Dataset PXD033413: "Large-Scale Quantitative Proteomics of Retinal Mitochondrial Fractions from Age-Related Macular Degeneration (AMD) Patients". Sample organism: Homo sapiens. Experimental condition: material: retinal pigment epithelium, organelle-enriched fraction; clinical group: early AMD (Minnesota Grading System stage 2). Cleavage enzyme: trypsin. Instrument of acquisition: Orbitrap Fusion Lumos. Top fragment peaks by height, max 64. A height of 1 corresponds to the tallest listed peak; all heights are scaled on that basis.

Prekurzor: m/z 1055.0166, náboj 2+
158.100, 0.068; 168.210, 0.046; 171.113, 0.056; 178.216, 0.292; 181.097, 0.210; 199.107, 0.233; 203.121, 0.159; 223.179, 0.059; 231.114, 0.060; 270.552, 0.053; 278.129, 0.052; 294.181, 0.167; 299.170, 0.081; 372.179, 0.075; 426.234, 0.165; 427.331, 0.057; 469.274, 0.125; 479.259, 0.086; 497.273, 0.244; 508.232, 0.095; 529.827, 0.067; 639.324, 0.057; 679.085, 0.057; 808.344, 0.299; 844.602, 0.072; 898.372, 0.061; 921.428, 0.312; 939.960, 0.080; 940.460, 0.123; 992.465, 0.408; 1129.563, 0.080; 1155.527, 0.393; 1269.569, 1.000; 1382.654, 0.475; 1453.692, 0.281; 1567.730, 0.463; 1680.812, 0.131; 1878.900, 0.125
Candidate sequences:
1. MVPTINAINYALGNEMVCR | almost certain
Modified residues: none | Formula: C90H149N25O27S3 | Share of listed intensity explained: 80% | Cleavages seen: 12 of 18 | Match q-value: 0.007 | Protein match: RPE-retinal G protein-coupled receptor (RGR, P47804) | Position in protein: 256-274
Explained peaks:
ion	m/z
y2	278.129
y4	508.232
y7	808.344
y8	921.428
y9	992.465
y10	1155.527
y11	1269.569
y12	1382.654
y13	1453.692
y14	1567.730
y15	1680.812
y17	1878.900
y17 2+	939.960
b2	231.114
b6-NH3	639.324
a2	203.121
internal-LG	171.113
internal-PT-H2O	181.097
internal-PT	199.107
internal-INA	299.170
internal-PTIN	426.234
internal-PTINA	497.273
y17 2+ 13C	940.460